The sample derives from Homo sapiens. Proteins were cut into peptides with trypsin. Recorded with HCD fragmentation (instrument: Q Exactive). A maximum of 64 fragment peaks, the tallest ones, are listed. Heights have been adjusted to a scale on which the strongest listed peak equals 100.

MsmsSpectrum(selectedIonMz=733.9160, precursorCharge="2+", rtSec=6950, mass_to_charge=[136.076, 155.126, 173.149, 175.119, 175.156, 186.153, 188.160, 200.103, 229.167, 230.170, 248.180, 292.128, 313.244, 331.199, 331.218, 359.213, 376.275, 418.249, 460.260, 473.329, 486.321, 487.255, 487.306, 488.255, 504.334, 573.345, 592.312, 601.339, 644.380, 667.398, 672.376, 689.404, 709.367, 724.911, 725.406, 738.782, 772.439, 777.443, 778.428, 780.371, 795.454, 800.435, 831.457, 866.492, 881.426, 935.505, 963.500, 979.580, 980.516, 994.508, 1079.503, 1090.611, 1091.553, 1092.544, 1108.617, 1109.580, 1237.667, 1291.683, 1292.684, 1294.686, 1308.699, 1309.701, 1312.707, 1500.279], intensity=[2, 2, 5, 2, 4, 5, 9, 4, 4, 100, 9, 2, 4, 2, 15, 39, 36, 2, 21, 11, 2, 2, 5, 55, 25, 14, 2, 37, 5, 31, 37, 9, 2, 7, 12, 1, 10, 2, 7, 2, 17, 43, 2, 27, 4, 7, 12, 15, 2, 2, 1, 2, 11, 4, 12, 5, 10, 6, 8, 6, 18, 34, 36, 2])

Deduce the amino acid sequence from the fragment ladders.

A neutral mass of 1465.817 Da follows from the precursor at m/z 733.9160 with charge 2+.

From a start of water plus a proton (19.018), the y ions read from the C-terminal end:
y1 376.275: +357.257 = K(+229.16)
y2 504.334: +128.059 = Q
y3 667.398: +163.064 = Y
y4 795.454: +128.056 = Q
y5 866.492: +71.038 = A
y6 979.580: +113.088 = L/I
y7 1108.617: +129.037 = E
Delta (MH+ - last y): 358.21 = E with the terminal +229.16

The b ladder begins at 1.007 (a proton) and is read from the N-terminus:
b1 359.213: +358.206 = E with the terminal +229.16
b2 488.255: +129.042 = E
b3 601.339: +113.084 = L/I
b4 672.376: +71.037 = A
b5 800.435: +128.059 = Q
b6 963.500: +163.065 = Y
b7 1091.553: +128.053 = Q
From the last b ion to the whole peptide (MH+ - H2O): 357.26 = K(+229.16)

Calculated mass 1465.818 Da; matched peptide [+229.1629]-EELAQYQK[+229.1629]. The ladders do not distinguish L from I.

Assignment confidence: 0.99
Peak assignments:
136.076	imm. Y
200.103	int AQ
230.170	cleaved tag
292.128	int QY
331.218	a1
359.213	b1
376.275	y1
460.260	a2
486.321	y2-H2O
487.306	y2-NH3
488.255	b2
504.334	y2
573.345	a3
601.339	b3
644.380	a4
667.398	y3
672.376	b4
724.911	precursor-H2O++
725.406	precursor-NH3++
772.439	a5
777.443	y4-H2O
778.428	y4-NH3
795.454	y4
800.435	b5
866.492	y5
935.505	a6
963.500	b6
979.580	y6
1090.611	y7-H2O
1091.553	b7
1108.617	y7